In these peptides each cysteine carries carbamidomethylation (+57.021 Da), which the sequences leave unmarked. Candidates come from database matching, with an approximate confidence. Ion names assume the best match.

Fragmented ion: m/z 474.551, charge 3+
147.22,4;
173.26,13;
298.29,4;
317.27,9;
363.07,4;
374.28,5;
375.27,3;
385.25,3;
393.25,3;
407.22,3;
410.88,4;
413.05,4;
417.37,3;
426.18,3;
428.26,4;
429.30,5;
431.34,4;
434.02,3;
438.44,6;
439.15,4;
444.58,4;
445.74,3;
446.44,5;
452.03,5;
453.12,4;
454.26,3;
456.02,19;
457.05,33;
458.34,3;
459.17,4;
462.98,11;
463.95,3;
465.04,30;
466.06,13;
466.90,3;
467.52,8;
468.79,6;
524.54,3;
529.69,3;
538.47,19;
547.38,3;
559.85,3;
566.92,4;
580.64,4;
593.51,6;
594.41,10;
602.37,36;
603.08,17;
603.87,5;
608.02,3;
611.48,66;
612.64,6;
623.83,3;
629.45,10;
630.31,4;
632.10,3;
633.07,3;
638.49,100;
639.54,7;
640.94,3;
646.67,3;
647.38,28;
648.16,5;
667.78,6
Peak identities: nothing assigned
ID: no confident match
Measured neutral mass: 1420.631 Da

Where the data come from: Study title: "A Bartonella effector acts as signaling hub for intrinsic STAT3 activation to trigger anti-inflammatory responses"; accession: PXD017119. The sample analysed here came from Mus musculus. Sample conditions: strain: JAWS II; extract: TiO2 phosphopeptide enrichment. Instrument: LTQ Orbitrap Elite. MS2 resolution: low (0.5 m/z tolerance).